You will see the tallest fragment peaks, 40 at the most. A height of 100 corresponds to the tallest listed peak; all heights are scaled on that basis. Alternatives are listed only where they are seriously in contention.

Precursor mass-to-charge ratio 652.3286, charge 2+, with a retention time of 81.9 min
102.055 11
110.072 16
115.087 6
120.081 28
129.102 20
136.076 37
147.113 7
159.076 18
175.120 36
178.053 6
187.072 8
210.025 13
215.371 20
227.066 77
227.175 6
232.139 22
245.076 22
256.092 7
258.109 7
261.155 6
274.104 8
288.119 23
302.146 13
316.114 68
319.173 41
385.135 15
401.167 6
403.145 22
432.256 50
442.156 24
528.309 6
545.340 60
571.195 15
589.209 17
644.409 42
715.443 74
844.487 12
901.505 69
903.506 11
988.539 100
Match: (+42.01)-SDASGEAVILSGR, near certain, 99%
PTMs: acetylation on the N-terminus
Monoisotopic mass: 1302.6416 Da
Mass error: +0.8 ppm
Explained intensity: 83%
Cleavages seen: 11 of 12
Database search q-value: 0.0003
Protein: Uncharacterized protein (IscW_ISCW009516, B7PXT3)
Residues: 2-14
Organism: Ixodes scapularis
Observed mass: 1302.643 Da
Assigned peaks: 175.12 (y1) | 232.14 (y2) | 319.17 (y3) | 432.26 (y4) | 545.34 (y5) | 644.41 (y6) | 715.44 (y7) | 844.49 (y8) | 901.51 (y9) | 988.54 (y10) | 245.08 (b2) | 316.11 (b3) | 403.15 (b4) | 589.21 (b6) | 302.15 (y3-NH3) | 528.31 (y5-NH3) | 227.07 (b2-H2O) | 385.14 (b4-H2O) | 442.16 (b5-H2O) | 571.20 (b6-H2O) | 102.06 (a1) | 288.12 (a3) | 159.08 (internal AS) | 187.07 (internal DA) | 227.18 (internal IL) | 256.09 (internal DAS-H2O) | 258.11 (internal GEA) | 274.10 (internal DAS)

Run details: In terms of species, the sample is from Ixodes scapularis. Extracellular vesicles secreted by ex vivo cultured salivary glands of partially fed adult female Ixodes scapularis were purified on a sucrose density gradient and their protein cargo was characterised by label-free proteomics. This is a descriptive cargo catalogue from two independent vesicle preparations, with no compared conditions. Protein digestion was performed with trypsin. Instrument | Q Exactive HF.